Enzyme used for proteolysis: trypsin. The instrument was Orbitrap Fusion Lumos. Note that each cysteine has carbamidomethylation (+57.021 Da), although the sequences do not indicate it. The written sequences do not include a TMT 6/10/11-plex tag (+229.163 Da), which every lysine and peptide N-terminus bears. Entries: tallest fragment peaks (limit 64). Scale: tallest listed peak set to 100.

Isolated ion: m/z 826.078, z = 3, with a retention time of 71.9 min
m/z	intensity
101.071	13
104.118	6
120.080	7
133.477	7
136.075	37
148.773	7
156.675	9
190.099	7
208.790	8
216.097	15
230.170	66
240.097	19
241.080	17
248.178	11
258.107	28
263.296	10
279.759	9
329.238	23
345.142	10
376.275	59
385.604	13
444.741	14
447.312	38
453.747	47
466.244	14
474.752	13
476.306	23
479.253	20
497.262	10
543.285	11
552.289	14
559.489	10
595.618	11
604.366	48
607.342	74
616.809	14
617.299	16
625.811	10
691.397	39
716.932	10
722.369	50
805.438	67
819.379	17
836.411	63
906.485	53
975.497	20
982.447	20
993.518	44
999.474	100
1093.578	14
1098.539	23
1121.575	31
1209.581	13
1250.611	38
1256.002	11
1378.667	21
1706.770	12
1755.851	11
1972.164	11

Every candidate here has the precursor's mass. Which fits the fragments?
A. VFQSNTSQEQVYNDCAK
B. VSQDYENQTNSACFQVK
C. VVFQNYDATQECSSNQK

It is A, VFQSNTSQEQVYNDCAK.

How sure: 99%
Assigned peaks: 101.071: imm Q; 120.080: imm F; 136.075: imm Y; 216.097: int QS; 230.170: intact tag; 240.097: int QE-H2O; 258.107: int QE; 329.238: b1; 345.142: int SQE; 376.275: y1; 447.312: y2; 476.306: b2; 604.366: b3; 607.342: y3; 691.397: b4; 722.369: y4; 805.438: b5; 819.379: y5-NH3; 836.411: y5; 906.485: b6; 982.447: y6-NH3; 993.518: b7; 999.474: y6; 1093.578: a8; 1098.539: y7; 1121.575: b8; 1209.581: y8-NH3; 1250.611: b9; 1378.667: b10